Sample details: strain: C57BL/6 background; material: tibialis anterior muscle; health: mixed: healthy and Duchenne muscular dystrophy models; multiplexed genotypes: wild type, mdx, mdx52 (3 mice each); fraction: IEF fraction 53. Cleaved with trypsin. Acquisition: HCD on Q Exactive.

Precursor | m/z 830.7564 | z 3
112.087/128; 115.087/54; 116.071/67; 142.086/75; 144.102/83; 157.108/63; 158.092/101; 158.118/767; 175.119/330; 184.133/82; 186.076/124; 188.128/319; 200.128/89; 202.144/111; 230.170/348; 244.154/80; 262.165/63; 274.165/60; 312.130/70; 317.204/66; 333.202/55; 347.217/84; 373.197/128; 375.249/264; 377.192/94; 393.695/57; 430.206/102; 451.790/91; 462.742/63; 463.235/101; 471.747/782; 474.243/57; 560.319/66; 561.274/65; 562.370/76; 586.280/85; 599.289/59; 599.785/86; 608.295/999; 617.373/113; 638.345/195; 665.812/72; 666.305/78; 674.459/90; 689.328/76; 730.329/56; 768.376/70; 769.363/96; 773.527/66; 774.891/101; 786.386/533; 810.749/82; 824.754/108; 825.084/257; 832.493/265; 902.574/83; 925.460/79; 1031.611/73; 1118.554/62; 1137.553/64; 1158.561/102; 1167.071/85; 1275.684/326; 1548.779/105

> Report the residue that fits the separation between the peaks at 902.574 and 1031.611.
The peaks are 129.037 apart, matching glutamate (E) with residue mass 129.043.

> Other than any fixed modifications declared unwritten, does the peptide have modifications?
Yep: a TMT 6/10/11-plex tag on the N-terminus and a TMT 6/10/11-plex tag on K2.

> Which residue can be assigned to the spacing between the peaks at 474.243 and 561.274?
The gap is 87.031, which matches serine (S), residue mass 87.032.

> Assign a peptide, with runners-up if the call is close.
(tmt)-SK(tmt)VEEEDTGDRPGASGAGNR - 99%

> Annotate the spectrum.
y1 175.12
y5 474.24
y6 561.27
y8 689.33
y9 786.39
y9++ 393.70
y10++ 471.75
y13++ 608.30
y14++ 665.81
y15++ 730.33
b1 317.20
b2 674.46
b3 773.53
b4 902.57
b4++ 451.79
b5 1031.61
b7 1275.68
b7++ 638.35
b10 1548.78
b10++ 774.89
y1-H2O 157.11
y1-NH3 158.09
y9-H2O 768.38
y9-NH3 769.36
y10-NH3 925.46
y10-H2O++ 462.74
y10-NH3++ 463.24
y13-H2O++ 599.29
y13-NH3++ 599.79
precursor-H2O+++ 824.75
precursor-NH3+++ 825.08
TGDR internal 430.21
Imm-R-NH3 112.09
cleaved tag 230.17

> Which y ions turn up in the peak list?
y1, y5, y6, y8, y9, y10, y13, y14 and y15.

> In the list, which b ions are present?
b1, b2, b3, b4, b5, b7 and b10.

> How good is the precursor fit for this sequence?
A theoretical m/z of 830.7577 puts the error at -1.5 ppm.

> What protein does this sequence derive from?
EH domain binding protein 1-like 1 (Ehbp1l1, E9QP49), residues 376 to 395.